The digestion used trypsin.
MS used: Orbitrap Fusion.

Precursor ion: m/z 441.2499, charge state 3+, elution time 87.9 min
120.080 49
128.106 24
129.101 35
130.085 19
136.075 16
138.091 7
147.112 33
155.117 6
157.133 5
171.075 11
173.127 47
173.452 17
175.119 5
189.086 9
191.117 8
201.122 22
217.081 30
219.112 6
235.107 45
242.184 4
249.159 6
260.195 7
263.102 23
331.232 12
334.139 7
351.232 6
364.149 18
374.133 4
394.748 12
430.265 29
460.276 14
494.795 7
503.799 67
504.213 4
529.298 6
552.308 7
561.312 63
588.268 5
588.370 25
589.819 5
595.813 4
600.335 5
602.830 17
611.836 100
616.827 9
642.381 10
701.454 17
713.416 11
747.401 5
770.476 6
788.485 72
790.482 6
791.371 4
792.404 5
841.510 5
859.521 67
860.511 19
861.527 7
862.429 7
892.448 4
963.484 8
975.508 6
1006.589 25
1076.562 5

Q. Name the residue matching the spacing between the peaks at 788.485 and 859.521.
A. Between the peaks lies a gap of 71.036, matching alanine (A), for which the residue mass is 71.037.

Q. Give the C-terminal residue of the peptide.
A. Residue: lysine (K).

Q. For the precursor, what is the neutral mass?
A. 1320.728 Da, where the mass equals 3 times (m/z − 1.00728).

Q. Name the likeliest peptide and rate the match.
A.
  VTDFASLKEALK | almost certain

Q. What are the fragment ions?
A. 120.080 (immonium F), 129.101 (y1-H2O), 130.085 (y1-NH3), 147.112 (y1), 173.127 (a2), 189.086 (internal-TD-CO), 191.117 (internal-FA-CO), 201.122 (b2), 217.081 (internal-TD), 219.112 (internal-FA), 235.107 (internal-DF-CO), 242.184 (y2-H2O), 260.195 (y2), 263.102 (internal-DF), 331.232 (y3), 334.139 (internal-DFA), 351.232 (y6 2+), 364.149 (internal-TDF), 394.748 (y7 2+), 430.265 (y8 2+), 460.276 (y4), 494.795 (y9-H2O 2+), 503.799 (y9 2+), 552.308 (y10-H2O 2+), 561.312 (y10 2+), 588.370 (y5), 602.830 (y11-H2O 2+), 611.836 (y11 2+), 701.454 (y6), 770.476 (y7-H2O), 788.485 (y7), 841.510 (y8-H2O), 859.521 (y8), 1006.589 (y9)

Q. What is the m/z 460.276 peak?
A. Peak m/z 460.276 -> y4: the last 4 residues (EALK), charge 1+.

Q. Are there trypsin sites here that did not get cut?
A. Yes, 1: after K8.